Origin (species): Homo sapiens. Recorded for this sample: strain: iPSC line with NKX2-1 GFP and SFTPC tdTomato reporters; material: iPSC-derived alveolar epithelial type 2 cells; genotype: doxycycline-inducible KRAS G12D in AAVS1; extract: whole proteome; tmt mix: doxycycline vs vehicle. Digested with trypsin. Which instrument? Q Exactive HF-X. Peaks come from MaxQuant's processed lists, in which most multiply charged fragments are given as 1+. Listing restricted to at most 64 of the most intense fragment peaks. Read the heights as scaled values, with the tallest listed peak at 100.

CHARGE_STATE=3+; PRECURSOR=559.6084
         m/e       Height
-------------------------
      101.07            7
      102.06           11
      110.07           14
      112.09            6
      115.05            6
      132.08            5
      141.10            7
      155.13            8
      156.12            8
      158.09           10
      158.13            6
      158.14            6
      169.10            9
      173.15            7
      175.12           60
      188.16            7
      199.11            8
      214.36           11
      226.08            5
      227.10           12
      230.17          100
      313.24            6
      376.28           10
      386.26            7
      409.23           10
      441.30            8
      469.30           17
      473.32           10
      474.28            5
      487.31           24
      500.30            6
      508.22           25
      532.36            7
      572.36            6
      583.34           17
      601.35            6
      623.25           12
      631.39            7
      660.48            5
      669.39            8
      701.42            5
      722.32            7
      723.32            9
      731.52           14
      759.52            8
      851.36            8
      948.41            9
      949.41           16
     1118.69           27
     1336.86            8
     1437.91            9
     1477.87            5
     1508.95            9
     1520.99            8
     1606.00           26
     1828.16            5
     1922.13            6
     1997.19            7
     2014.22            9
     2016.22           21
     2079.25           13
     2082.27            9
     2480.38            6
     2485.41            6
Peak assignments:
101.07  Imm-Q
102.06  a1
112.09  Imm-R-NH3
158.09  y1-NH3
175.12  y1
230.17  tag ion
469.30  b2-H2O
487.31  b2
508.22  y4
583.34  b3-H2O
601.35  b3
623.25  y5
722.32  y6
851.36  y7
948.41  y8
Candidate sequences:
- EK(tmt)NQPEVDMSDR, probability 0.99
Explained intensity: 42% | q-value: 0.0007 | Protein: Ras suppressor protein 1 (RSU1, Q15404) | Protein's organism: Homo sapiens | Precursor neutral mass: 1675.803 Da | Residues whose order the peaks leave open: E1-K2, M9-D11